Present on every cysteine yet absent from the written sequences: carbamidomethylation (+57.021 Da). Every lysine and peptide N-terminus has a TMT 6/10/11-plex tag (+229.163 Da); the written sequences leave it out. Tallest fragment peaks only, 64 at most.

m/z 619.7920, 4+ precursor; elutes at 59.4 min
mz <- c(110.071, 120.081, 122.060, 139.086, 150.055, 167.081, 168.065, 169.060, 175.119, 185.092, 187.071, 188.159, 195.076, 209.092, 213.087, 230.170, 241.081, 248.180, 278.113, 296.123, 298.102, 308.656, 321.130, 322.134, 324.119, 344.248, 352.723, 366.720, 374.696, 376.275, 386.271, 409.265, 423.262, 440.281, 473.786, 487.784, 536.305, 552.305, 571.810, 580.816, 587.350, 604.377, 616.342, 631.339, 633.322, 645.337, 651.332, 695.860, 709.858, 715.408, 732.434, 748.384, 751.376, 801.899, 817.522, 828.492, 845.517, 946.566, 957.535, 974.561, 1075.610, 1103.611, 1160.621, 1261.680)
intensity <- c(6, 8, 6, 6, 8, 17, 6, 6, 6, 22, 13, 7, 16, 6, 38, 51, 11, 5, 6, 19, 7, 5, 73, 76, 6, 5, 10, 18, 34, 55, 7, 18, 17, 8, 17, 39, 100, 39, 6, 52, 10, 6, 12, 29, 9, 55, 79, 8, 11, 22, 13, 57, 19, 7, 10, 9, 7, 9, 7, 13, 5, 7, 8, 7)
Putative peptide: RAFQLEEGEET[Phospho]EPDCK (99%)
Modified residues: phosphorylation on T11 | Molecular formula: C96[13C]8H165N24[15N]2O39PS | Monoisotopic mass: 2475.1395 Da | Bond coverage: 13 of 15 | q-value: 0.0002 | Taxon: Homo sapiens | Measured neutral mass: 2475.139 Da | Residues whose order the peaks leave open: A2-F3, T11-E12
Marked peaks: [(120.081, "immonium F"), (169.060, "internal EG-H2O"), (185.092, "internal PD-CO"), (187.071, "internal EG"), (213.087, "internal PD"), (230.170, "tag ion"), (366.720, "b4^2"), (374.696, "y4^2"), (376.275, "y1"), (386.271, "b1"), (423.262, "b5^2"), (440.281, "b2-NH3"), (487.784, "b6^2"), (536.305, "y2"), (552.305, "b7^2"), (571.810, "b8-H2O^2"), (580.816, "b8^2"), (587.350, "b3-NH3"), (604.377, "b3"), (633.322, "y3-H2O"), (645.337, "b9^2"), (651.332, "y3"), (709.858, "b10^2"), (715.408, "b4-NH3"), (732.434, "b4"), (748.384, "y4"), (751.376, "b11-H3PO4^2"), (817.522, "a5"), (828.492, "b5-NH3"), (845.517, "b5"), (946.566, "a6"), (957.535, "b6-NH3"), (974.561, "b6"), (1075.610, "a7"), (1103.611, "b7"), (1160.621, "b8")]

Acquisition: The sample analysed here came from Homo sapiens. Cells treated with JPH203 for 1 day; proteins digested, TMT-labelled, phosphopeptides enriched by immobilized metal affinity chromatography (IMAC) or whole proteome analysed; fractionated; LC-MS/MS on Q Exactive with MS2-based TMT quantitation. Experimental condition: strain: KKU-100; material: biliary tract cancer cells; extract: IMAC phosphopeptide enrichment. Peptides were generated by digestion with trypsin. Measured on Q Exactive.